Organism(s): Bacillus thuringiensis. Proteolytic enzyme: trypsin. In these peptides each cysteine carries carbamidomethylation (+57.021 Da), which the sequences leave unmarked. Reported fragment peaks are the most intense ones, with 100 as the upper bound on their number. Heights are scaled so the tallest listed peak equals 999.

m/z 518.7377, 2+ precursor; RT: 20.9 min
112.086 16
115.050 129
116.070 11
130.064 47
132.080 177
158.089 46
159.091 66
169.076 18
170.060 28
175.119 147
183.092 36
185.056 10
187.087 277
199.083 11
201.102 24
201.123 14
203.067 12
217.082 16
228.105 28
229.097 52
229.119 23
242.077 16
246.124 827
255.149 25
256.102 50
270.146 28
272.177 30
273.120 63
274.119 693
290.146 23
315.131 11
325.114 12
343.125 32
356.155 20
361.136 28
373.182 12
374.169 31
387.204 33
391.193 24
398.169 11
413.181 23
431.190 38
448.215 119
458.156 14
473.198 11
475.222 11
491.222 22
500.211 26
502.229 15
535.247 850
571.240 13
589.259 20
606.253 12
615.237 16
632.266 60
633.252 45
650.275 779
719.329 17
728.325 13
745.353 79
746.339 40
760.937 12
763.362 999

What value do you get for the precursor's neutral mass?
In daltons, 1035.461, from (m/z − 1.00728) × 2.

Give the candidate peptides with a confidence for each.
SWLDSGTDR (0.99)

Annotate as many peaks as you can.
112.086 [Imm-R-NH3] | 159.091 [Imm-W] | 175.119 [y1+] | 185.056 [internal DS-H2O] | 201.123 [internal LD-CO] | 203.067 [internal DS] | 217.082 [internal TD] | 229.119 [internal LD] | 246.124 [a2+] | 273.120 [y2-NH3+] | 274.119 [b2+] | 290.146 [y2+] | 361.136 [internal DSGT] | 373.182 [y3-H2O+] | 374.169 [y3-NH3+] | 387.204 [b3+] | 391.193 [y3+] | 431.190 [y4-NH3+] | 448.215 [y4+] | 475.222 [y8++] | 502.229 [b4+] | 535.247 [y5+] | 589.259 [b5+] | 632.266 [y6-H2O+] | 633.252 [y6-NH3+] | 650.275 [y6+] | 745.353 [y7-H2O+] | 746.339 [y7-NH3+] | 763.362 [y7+]

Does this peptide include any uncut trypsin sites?
Zero missed sites.